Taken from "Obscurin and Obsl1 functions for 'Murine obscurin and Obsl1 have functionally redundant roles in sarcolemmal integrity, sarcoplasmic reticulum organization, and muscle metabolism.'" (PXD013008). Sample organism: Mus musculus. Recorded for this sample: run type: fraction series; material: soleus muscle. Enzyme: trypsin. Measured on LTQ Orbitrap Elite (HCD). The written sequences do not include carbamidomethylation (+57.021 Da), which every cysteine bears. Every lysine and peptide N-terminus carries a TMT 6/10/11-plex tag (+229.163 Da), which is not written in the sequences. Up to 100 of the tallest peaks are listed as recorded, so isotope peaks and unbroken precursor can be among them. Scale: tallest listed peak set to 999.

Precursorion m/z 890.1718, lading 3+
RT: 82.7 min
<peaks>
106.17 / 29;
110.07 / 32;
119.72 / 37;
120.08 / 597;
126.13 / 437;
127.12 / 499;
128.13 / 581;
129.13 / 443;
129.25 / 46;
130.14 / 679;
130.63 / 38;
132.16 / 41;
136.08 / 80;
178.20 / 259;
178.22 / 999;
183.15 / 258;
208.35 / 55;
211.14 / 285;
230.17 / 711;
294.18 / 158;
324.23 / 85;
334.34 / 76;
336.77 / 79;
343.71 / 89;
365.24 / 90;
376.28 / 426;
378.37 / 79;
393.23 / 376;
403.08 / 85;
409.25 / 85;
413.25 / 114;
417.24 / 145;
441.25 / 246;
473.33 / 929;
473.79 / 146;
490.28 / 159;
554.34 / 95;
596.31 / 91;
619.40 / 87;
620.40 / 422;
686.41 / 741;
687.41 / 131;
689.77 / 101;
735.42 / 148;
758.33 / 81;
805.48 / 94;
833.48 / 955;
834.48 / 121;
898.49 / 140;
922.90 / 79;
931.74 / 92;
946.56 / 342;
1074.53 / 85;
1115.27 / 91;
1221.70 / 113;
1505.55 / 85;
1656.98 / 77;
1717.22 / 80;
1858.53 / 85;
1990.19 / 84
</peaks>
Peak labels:
- 376.28: y1 +K
- 473.33: y2 +P
- 620.40: y3 +F
- 735.42: y4 +D
- 898.49: y5 +Y
- 1221.70: y8 +PLL
- 393.23: b1 +Y
- 490.28: b2 +P
- 686.41: b4 +PV
- 833.48: b5 +F
- 946.56: b6 +L
- 365.24: a1
- 805.48: a5
- 183.15: internal PL-CO
- 211.14: internal PL
- 324.23: internal PLL
- 441.25: internal PPVF
- 554.34: internal PPVFL
- 120.08: F immonium
- 136.08: Y immonium
- 230.17: cleaved tag
- 126.13: reporter ion
- 127.12: reporter ion
- 128.13: reporter ion
- 129.13: reporter ion
- 130.14: reporter ion
- 687.41: b4 13C
- 834.48: b5 13C
Best match: YPPVFLVSSLDPLLYDFPK
Confidence: very high, 99%
PTMs: only the fixed ones
Formula: C126[13C]8H200N22[15N]2O32
Calculated monoisotopic mass: 2667.4970 Da
Measured neutral mass: 2667.494 Da